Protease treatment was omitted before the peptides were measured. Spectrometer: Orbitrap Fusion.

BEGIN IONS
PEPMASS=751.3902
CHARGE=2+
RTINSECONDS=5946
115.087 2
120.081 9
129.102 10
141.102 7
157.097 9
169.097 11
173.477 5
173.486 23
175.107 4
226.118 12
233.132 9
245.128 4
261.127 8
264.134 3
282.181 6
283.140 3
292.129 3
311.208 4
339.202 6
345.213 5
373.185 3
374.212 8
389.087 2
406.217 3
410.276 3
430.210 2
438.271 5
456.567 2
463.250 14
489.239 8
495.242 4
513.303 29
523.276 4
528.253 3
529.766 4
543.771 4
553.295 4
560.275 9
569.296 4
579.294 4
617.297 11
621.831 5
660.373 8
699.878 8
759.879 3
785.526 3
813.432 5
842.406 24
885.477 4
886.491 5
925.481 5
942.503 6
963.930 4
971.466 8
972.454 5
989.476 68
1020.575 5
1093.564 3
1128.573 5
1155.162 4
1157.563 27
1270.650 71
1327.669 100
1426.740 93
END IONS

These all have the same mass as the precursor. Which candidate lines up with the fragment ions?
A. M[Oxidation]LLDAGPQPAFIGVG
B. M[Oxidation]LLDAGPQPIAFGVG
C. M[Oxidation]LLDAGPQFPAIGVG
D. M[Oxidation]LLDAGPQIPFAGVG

C, that is, M[Oxidation]LLDAGPQFPAIGVG.

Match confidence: 0.99
Ions assigned:
175.107 → y2
345.213 → y4
513.303 → y6
660.373 → y7
885.477 → y9
942.503 → y10
1128.573 → y12
261.127 → b2
374.212 → b3
489.239 → b4
560.275 → b5
617.297 → b6
842.406 → b8
989.476 → b9
1157.563 → b11
1270.650 → b12
1327.669 → b13
1426.740 → b14
157.097 → y2-18
925.481 → y10-17
553.295 → b6-64
971.466 → b9-18
972.454 → b9-17
1093.564 → b11-64
233.132 → a2
141.102 → int. PA-28
169.097 → int. PA
226.118 → int. PQ
245.128 → int. FP
282.181 → int. PAI
283.140 → int. GPQ
339.202 → int. PAIG
373.185 → int. PQF
430.210 → int. GPQF
438.271 → int. PAIGV
120.081 → immonium F